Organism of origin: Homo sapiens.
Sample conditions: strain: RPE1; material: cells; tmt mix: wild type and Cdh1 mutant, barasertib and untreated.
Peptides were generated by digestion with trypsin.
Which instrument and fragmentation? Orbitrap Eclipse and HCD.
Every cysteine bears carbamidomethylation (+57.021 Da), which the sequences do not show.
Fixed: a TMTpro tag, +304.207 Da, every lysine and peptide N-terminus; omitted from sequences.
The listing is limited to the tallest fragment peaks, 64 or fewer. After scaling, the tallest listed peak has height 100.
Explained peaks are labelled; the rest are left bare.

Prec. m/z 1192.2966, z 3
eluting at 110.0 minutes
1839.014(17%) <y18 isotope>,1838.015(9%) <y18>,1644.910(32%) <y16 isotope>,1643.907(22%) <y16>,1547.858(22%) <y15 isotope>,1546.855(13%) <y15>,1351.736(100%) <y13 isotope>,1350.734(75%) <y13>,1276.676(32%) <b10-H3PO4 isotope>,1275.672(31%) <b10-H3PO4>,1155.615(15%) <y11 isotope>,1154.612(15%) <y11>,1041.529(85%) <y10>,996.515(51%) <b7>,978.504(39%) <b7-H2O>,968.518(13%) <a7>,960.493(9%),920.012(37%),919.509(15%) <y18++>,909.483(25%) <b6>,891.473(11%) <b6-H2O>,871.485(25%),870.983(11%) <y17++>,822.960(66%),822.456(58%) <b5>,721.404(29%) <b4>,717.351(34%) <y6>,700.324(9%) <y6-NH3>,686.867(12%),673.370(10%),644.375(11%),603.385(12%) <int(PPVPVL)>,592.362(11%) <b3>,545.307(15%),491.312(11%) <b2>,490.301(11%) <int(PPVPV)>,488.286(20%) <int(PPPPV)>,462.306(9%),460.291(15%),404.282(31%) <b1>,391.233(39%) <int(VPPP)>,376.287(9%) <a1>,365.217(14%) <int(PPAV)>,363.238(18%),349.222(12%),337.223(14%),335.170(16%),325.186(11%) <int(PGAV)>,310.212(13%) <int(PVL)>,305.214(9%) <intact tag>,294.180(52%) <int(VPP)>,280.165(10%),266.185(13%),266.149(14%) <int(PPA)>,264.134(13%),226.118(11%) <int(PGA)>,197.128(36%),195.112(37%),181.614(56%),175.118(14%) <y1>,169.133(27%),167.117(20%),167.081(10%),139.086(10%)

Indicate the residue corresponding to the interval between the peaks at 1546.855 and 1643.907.
The distance between the peaks is 97.052, which fits the residue mass of proline (P), 97.053.

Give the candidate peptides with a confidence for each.
* VSTETSSPLS[+79.9663]PPAVPPPPVPVLPGAVPSQTER | 98%

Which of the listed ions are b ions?
b1, b2, b3, b4, b5, b6 and b7.

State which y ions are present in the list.
y1, y6, y10, y11, y13, y15, y16, y17 and y18.

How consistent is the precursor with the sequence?
Compared with the calculated m/z (1192.2958), the error amounts to +0.7 ppm.

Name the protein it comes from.
Ras and Rab interactor 1 (RIN1, Q13671), residues 249 to 280.